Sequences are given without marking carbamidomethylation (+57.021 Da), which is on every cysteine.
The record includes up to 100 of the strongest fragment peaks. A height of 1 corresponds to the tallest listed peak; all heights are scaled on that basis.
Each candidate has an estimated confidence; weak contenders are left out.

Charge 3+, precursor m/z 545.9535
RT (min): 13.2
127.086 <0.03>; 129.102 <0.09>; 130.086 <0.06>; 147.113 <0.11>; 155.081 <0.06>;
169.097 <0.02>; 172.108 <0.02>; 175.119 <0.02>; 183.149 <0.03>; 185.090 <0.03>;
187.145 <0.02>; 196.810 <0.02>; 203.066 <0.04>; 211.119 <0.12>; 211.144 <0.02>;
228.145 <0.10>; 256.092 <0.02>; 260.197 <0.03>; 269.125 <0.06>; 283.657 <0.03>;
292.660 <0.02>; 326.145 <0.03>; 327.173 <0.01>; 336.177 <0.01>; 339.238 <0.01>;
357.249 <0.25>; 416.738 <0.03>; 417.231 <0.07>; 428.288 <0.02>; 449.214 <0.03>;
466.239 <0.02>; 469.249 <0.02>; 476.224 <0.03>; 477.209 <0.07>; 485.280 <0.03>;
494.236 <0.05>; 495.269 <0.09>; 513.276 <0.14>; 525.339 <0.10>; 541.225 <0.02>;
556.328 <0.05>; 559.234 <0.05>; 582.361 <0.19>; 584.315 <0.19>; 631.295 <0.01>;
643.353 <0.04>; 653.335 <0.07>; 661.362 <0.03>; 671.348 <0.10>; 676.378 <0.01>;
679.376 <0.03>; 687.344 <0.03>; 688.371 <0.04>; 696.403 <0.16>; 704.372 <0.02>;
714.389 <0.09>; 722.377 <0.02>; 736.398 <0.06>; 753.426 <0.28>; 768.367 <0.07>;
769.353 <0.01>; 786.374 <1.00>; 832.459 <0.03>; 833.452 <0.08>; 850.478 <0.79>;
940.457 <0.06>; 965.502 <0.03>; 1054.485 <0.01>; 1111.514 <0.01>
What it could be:
* ARPSTASDPGNGPAPLK (confidence 0.99)
Modified residues: none; Elemental formula: C69H114N22O24; Calculated mass: 1634.8376 Da; Error: +0.6 ppm; Intensity explained: 87%; Cleavages seen: 13 of 16; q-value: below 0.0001; Species: Sordaria macrospora; Measured neutral mass: 1634.839 Da
Ion assignments: 147.113 = y1 +K | 260.197 = y2 +L | 357.249 = y3 +P | 428.288 = y4 +A | 525.339 = y5 +P | 582.361 = y6 +G | 696.403 = y7 +N | 753.426 = y8 +G | 850.478 = y9 +P | 965.502 = y10 +D | 228.145 = b2 +AR | 513.276 = b5 +PST | 584.315 = b6 +A | 292.660 = b6(2+) | 671.348 = b7 +S | 336.177 = b7(2+) | 786.374 = b8 +D | 1054.485 = b11 +PGN | 1111.514 = b12 +G | 129.102 = y1-H2O | 130.086 = y1-NH3 | 339.238 = y3-H2O | 679.376 = y7-NH3 | 736.398 = y8-NH3 | 833.452 = y9-NH3 | 417.231 = y9-NH3(2+) | 211.119 = b2-NH3 | 495.269 = b5-H2O | 283.657 = b6-H2O(2+) | 653.335 = b7-H2O | 327.173 = b7-H2O(2+) | 768.367 = b8-H2O | 769.353 = b8-NH3 | 631.295 = b14-H2O(2+) | 485.280 = a5 | 643.353 = a7 | 127.086 = internal PG-CO | 155.081 = internal PG | 169.097 = internal PA | 183.149 = internal PL-CO | 185.090 = internal PS | 203.066 = internal SD | 211.144 = internal PL | 269.125 = internal PGN | 326.145 = internal PGNG | 494.236 = internal PGNGPA | 559.234 = internal PSTASD

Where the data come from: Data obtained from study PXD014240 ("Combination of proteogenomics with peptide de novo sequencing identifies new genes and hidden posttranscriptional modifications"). Organism(s): Sordaria macrospora. Sample conditions: strain: R19027 (wild type); genotype: wild type; genome: PRJNA391581; material: mycelium; time: 7 days; medium: BMM liquid medium; method: trypsin digestion, pH 8. Enzymatic digestion was performed using trypsin.